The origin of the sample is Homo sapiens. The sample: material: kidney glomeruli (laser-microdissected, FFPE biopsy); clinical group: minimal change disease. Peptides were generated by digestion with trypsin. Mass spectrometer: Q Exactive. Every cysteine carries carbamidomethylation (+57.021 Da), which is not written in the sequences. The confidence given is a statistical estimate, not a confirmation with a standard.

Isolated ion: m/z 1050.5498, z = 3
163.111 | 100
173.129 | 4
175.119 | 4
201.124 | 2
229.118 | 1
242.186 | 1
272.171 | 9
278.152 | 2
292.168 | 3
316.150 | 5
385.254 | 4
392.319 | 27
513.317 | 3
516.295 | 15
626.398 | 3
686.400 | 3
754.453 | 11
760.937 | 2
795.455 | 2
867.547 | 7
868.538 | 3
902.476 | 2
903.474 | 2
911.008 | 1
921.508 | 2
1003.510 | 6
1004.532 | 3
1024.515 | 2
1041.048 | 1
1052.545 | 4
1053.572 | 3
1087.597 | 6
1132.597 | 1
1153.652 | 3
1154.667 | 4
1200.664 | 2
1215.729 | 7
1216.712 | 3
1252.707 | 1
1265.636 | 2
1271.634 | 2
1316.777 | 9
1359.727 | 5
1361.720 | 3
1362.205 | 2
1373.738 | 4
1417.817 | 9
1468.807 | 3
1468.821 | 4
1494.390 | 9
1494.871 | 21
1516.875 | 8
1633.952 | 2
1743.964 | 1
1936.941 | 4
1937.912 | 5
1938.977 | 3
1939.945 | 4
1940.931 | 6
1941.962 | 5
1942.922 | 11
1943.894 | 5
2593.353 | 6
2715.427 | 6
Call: SLDIEVAAYALLSHFLQFQTSEGIPIMR (confidence 90%)
Mods: none | Chemical formula: C144H225N35O42S | Precursor mass error: +0.3 ppm | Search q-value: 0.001
Fragment annotation: 173.129 -> a2, 175.119 -> y1, 201.124 -> b2, 316.150 -> b3, 516.295 -> y4, 686.400 -> y6, 902.476 -> y8